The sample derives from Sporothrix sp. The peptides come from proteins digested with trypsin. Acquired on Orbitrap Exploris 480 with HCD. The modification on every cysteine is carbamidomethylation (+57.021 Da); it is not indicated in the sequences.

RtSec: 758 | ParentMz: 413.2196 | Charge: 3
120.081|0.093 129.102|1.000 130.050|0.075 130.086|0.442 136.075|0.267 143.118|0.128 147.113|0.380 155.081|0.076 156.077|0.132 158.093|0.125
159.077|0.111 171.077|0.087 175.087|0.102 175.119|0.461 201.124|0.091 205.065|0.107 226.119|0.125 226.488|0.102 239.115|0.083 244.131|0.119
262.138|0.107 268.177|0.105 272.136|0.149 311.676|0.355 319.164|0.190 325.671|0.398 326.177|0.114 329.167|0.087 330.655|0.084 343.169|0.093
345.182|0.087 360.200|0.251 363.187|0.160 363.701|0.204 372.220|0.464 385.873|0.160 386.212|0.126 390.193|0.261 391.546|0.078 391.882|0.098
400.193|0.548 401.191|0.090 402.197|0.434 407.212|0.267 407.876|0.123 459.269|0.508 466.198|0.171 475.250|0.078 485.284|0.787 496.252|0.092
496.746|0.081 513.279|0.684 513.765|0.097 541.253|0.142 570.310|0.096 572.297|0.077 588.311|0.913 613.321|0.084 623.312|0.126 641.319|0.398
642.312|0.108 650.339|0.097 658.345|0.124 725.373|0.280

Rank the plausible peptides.
RDQIHEVNAR
Estimated confidence: firm, 99%

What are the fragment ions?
{"588.311": "y5", "485.284": "a4", "513.279": "b4", "400.193": "b3", "459.269": "y4", "175.119": "y1", "325.671": "b5^2", "725.373": "y6", "407.212": "precursor-H2O^3", "390.193": "b6^2", "360.200": "y3", "363.187": "y6^2", "272.136": "b2", "158.093": "y1-NH3", "650.339": "b5", "570.310": "y5-H2O", "343.169": "y3-NH3", "496.252": "b4-NH3", "496.746": "b8^2", "475.250": "y8-NH3^2"}

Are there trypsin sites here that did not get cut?
1: after R1.

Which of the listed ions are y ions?
y1, y3, y4, y5 and y6.

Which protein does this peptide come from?
V-type proton ATPase subunit a (VPH1, A0ABP0AWR9, Sporothrix eucalyptigena), residues 286 to 295; the same sequence is also encoded elsewhere (other genes: 1).

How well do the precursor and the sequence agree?
From the calculated m/z, 413.2181, an error of +3.7 ppm follows.